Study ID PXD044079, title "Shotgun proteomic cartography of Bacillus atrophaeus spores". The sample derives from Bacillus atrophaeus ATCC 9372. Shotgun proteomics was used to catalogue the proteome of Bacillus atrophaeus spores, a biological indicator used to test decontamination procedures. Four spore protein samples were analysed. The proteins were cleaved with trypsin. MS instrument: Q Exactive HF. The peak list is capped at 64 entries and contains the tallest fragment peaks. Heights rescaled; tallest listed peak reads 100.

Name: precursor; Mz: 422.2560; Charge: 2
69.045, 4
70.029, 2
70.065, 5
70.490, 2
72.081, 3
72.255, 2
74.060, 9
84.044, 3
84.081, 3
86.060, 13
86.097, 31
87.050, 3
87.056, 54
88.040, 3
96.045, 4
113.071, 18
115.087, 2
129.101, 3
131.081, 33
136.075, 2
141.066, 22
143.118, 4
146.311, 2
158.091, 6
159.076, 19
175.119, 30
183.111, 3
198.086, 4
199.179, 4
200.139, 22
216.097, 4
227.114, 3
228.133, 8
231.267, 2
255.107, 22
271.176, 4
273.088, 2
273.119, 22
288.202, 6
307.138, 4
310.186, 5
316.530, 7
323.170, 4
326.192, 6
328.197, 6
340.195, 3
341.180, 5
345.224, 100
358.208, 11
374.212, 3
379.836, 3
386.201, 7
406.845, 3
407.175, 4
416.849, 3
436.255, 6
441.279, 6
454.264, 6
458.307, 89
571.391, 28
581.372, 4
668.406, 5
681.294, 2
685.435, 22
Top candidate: GTNLLGIR (prob. 99%)
Modifications: none | Monoisotopic mass: 842.4974 Da | Mass error: +0.1 ppm | Explained intensity: 78% | Cleavages seen: 6 of 7 | Observed mass: 842.497 Da | Residues whose order the peaks leave open: G1-T2
Assignments:
175.119 y1+ +R
288.202 y2+ +I
345.224 y3+ +G
458.307 y4+ +L
571.391 y5+ +L
685.435 y6+ +N
159.076 b2+ +GT
273.119 b3+ +N
386.201 b4+ +L
158.091 y1-NH3+
271.176 y2-NH3+
328.197 y3-NH3+
441.279 y4-NH3+
668.406 y6-NH3+
141.066 b2-H2O+
255.107 b3-H2O+
131.081 a2+
358.208 a4+
198.086 TN-H2O internal
200.139 NL-CO internal
216.097 TN internal
228.133 NL internal
74.060 T immonium
86.097 L/I immonium
87.056 N immonium